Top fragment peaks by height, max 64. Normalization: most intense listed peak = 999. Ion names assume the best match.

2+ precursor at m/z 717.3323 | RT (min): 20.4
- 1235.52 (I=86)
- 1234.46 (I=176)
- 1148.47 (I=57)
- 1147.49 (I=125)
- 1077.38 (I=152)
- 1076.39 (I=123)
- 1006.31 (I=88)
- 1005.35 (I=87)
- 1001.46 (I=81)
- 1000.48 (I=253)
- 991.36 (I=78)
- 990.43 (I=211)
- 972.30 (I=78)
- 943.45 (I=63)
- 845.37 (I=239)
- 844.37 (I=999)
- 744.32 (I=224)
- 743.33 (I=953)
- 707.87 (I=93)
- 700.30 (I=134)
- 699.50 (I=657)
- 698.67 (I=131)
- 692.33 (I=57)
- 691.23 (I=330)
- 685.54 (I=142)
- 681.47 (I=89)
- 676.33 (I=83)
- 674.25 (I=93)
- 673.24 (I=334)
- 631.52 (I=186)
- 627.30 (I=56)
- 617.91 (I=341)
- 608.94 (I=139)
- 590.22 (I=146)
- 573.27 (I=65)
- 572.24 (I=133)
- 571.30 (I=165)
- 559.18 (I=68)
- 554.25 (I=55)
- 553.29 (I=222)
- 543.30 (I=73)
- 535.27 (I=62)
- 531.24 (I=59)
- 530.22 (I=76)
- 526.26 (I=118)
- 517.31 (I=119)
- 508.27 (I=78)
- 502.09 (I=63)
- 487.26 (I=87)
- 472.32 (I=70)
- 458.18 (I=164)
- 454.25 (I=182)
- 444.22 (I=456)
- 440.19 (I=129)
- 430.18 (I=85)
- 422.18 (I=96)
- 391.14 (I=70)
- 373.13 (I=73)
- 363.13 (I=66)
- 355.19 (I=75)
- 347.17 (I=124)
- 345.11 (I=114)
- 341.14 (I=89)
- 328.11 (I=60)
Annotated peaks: y3 347.17 | y4 444.22 | y5 559.18 | y7 743.33 | y8 844.37 | y9 943.45 | y9 2+ 472.32 | y10 1000.48 | y11 1147.49 | y12 1234.46 | y12 2+ 617.91 | b6 590.22 | b7 691.23 | b10 990.43 | y7-H2O 2+ 363.13 | b7-H2O 673.24 | b10-H2O 972.30 | b7 M+1 692.33 | y7 M+1 744.32 | y8 M+1 845.37 | b10 M+1 991.36 | y10 M+1 1001.46 | y11 M+1 1148.47 | y12 M+1 1235.52
Suggested sequence: AQSM[Oxidation]GVTPSDPEAK
Probability correct: 99%
Modified residues: oxidation on M4
Molecular formula: C58H96N16O24S
Monoisotopic mass: 1432.6504 Da
Explained intensity: 54%

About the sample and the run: Digest: trypsin. Peptides were fragmented with CID and the spectra were recorded on LTQ Orbitrap Velos. MS2 resolution: low (0.5 m/z tolerance).